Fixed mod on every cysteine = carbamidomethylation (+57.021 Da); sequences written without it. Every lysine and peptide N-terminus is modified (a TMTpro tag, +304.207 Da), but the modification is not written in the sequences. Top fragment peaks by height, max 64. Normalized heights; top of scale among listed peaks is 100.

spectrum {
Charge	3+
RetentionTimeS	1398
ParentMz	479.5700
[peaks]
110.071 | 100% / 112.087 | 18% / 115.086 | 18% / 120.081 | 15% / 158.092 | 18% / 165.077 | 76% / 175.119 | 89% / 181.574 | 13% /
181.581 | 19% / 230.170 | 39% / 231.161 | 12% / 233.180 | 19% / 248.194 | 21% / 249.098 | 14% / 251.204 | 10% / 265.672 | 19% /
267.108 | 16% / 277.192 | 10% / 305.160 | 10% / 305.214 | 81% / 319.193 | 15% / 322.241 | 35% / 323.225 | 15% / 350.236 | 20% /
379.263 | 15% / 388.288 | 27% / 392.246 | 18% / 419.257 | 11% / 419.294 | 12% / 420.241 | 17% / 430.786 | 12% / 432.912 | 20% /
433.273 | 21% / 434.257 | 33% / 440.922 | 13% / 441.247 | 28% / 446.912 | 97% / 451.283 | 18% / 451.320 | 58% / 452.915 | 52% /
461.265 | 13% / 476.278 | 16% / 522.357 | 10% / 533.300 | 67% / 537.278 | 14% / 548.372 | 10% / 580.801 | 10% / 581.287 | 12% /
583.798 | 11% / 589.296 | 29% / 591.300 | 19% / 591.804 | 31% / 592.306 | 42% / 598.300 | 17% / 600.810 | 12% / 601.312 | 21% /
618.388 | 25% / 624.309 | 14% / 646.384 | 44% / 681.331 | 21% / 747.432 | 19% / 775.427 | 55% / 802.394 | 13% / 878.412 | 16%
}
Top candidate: RS(+79.97)QGSSQFR, 0.99
Modifications: phosphorylation on S2; Bonds covered: 5 of 8; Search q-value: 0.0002; Organism: Mus musculus; Observed mass: 1435.688 Da
Peak annotations:
446.91	prec-H3PO4(3+)
175.12	y1
305.21	intact tag
681.33	y6
265.67	b2-H3PO4(2+)
158.09	y1-NH3
112.09	imm. R-NH3
878.41	y8-H3PO4
120.08	imm. F
624.31	y5
537.28	y4
231.16	b1(2+)
305.16	y2-NH3

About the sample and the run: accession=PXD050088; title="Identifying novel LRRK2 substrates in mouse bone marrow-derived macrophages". The specimen is from Mus musculus. Sample details: material: bone marrow-derived macrophages. Proteins were cut into peptides with trypsin. Spectra from Orbitrap Eclipse, fragmentation method HCD.